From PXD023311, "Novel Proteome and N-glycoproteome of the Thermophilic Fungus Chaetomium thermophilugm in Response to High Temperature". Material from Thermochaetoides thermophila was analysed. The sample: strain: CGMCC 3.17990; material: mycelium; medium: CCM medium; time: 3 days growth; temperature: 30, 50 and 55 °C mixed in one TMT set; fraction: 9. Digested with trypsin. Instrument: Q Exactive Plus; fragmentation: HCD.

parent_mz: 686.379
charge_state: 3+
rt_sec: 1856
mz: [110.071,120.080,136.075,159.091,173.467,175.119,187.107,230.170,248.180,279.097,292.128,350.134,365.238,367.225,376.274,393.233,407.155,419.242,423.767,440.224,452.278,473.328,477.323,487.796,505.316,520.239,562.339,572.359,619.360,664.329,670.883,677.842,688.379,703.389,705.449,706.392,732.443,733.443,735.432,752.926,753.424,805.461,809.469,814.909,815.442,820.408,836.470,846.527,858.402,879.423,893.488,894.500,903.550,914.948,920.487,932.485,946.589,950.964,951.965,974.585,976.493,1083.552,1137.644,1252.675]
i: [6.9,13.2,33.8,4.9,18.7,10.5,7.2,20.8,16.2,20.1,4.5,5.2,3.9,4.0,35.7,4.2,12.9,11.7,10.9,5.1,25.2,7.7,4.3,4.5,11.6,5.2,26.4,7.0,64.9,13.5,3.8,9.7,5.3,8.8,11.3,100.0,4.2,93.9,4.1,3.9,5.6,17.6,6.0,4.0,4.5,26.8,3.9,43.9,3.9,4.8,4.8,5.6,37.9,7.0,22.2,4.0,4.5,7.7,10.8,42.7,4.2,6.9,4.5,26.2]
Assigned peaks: 136.075: Y immonium, 187.107: internal-VS, 230.170: intact tag, 279.097: internal-YD, 292.128: internal-GAY, 350.134: internal-AYD, 365.238: a1, 376.274: y1, 393.233: b1, 407.155: internal-GAYD, 505.316: y2, 562.339: y3, 619.360: y4, 688.379: y5-H2O, 705.449: a5, 706.392: y5, 733.443: b5, 805.461: y6, 846.527: b6, 903.550: b7, 920.487: y7, 946.589: a8, 974.585: b8, 1083.552: y8, 1137.644: b9, 1252.675: b10
Peptide call: (+229.16)-YLGGLIGAYDVSGGEK(+229.16) - 0.99
Modified residues: a TMT 6/10/11-plex tag on the N-terminus and a TMT 6/10/11-plex tag on K16 | Monoisotopic mass: 2056.1247 Da | Protein match: alpha-1,2-Mannosidase (CTHT_0016550, G0S2A6) | Protein positions: 345-360 | Measured neutral mass: 2056.115 Da